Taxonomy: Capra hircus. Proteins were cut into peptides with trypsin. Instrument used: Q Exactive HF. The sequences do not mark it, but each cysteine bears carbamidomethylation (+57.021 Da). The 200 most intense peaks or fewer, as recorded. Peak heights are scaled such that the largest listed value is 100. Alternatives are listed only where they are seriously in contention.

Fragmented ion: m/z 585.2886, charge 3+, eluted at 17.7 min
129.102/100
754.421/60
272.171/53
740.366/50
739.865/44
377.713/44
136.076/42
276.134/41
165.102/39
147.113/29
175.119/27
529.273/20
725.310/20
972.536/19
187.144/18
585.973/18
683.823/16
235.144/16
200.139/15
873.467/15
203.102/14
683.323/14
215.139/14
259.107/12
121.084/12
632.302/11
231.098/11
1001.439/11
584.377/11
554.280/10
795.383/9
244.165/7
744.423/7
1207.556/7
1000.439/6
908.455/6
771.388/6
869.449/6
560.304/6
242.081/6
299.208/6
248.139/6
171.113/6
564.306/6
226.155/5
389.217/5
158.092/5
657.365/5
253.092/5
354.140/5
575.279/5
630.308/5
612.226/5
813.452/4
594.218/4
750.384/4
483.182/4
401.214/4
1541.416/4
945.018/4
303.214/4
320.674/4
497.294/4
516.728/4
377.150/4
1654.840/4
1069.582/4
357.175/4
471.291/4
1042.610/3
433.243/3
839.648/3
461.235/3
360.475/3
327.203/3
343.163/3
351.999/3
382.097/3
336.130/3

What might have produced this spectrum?
FQLEETHDPKQEPR
How sure: high, 99%

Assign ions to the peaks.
{"158.092": "y1-17", "175.119": "y1", "248.139": "a2", "259.107": "b2-17", "272.171": "y2", "276.134": "b2", "320.674": "y5-17^2+", "336.130": "int(THD-18)", "354.140": "int(THD)", "377.713": "y6^2+", "389.217": "b3", "401.214": "y3", "483.182": "int(ETHD)", "529.273": "y4", "554.280": "y9^2+", "657.365": "y5", "683.323": "y11^2+", "683.823": "y11^2+ 13C", "739.865": "y12^2+", "740.366": "y12^2+ 13C", "754.421": "y6", "795.383": "y13-17^2+", "869.449": "y7", "1000.439": "b8"}

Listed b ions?
b2, b3 and b8.

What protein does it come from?
Alpha-2-macroglobulin like 1 (A2ML1, A0A452ECU0), residues 420 to 433 (shared; other genes: 2).

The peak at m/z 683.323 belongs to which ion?
m/z 683.323 is due to y11^2+, that is, the last 11 residues (EETHDPKQEPR), charge 2+.

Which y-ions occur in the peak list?
y1, y2, y3, y4, y5, y6, y7, y9, y11 and y12.